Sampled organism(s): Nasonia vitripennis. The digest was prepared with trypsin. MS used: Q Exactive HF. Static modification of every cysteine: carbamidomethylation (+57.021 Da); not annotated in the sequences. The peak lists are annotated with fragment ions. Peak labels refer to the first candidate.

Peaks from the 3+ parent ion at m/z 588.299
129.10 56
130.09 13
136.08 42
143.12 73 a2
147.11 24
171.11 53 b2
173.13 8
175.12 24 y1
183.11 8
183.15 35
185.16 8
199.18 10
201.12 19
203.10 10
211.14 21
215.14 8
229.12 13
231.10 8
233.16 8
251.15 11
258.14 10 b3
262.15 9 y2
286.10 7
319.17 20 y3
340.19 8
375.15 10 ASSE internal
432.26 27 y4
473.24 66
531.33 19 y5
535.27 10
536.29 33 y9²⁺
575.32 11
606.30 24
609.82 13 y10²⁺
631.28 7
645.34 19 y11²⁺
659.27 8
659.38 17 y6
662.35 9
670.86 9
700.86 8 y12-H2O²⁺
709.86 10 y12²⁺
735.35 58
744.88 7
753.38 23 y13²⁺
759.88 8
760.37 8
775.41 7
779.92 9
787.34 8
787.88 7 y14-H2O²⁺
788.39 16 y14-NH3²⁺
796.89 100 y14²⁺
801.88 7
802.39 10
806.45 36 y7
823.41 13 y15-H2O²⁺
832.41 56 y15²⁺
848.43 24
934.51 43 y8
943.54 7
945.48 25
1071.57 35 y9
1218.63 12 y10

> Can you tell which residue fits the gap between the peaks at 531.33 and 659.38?
With a residue mass of 128.06, glutamine (Q) matches the gap of 128.05.

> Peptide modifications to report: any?
No, nothing to report.

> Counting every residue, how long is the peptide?
Its length is 16 residues.

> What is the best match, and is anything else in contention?
VASSEAFHQFQVLGSR
ID confidence: 0.99

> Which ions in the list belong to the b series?
b2 and b3.

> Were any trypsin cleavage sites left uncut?
There are none.

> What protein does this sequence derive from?
Bee-milk protein (100120303, A0A7M6UD16), residues 278 to 293.